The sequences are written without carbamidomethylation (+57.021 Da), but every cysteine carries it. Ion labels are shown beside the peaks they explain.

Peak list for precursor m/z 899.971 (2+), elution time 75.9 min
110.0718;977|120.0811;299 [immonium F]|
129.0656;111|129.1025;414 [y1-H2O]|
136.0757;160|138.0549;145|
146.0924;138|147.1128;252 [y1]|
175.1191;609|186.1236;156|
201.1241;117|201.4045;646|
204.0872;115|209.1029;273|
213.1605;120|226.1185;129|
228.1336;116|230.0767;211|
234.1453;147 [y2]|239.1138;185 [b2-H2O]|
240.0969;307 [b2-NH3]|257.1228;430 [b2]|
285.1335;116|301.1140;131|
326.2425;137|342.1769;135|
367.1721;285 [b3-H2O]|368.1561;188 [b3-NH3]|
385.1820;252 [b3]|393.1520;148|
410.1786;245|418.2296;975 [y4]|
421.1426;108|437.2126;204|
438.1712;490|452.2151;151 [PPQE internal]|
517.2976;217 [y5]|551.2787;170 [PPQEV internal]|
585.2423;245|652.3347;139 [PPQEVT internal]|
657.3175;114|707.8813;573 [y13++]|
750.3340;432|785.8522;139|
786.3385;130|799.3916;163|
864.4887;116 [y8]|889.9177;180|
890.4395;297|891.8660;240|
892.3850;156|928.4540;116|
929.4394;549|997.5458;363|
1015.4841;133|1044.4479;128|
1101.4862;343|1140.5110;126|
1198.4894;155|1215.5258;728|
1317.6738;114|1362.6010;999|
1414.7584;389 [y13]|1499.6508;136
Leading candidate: QQQPPQEVTFVVPSSK
Conf.: good
Modifications: none
Chemical formula: C80H127N21O26
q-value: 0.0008
Residues the ladder does not order: P4-V8, T9-V11, P13-S14
Probable second peptide in the scan: NDAHFNGDSYLEFDR (2+, m/z 900.38): 175.1191 (y1), 230.0767 (b2), 301.1140 (b3), 437.2126 (y3), 438.1712 (b4), 585.2423 (b5), 929.4394 (y7), 1101.4862 (y9), 1215.5258 (y10), 1362.6010 (y11), 1499.6508 (y12)

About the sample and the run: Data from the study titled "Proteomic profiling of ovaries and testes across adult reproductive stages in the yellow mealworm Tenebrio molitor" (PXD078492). Organism of origin: Tenebrio molitor. The study profiles the proteomes of adult yellow mealworm gonads to follow reproductive ageing. Ovaries and testes were taken from one eclosion cohort at 1, 20 and 50 days after eclosion: newly emerged adults, peak oviposition and post-peak. Conditions of this sample: material: ovary; time: 1 days post-eclosion. Proteolysis was carried out with trypsin. Run on Q Exactive HF, fragmented with HCD.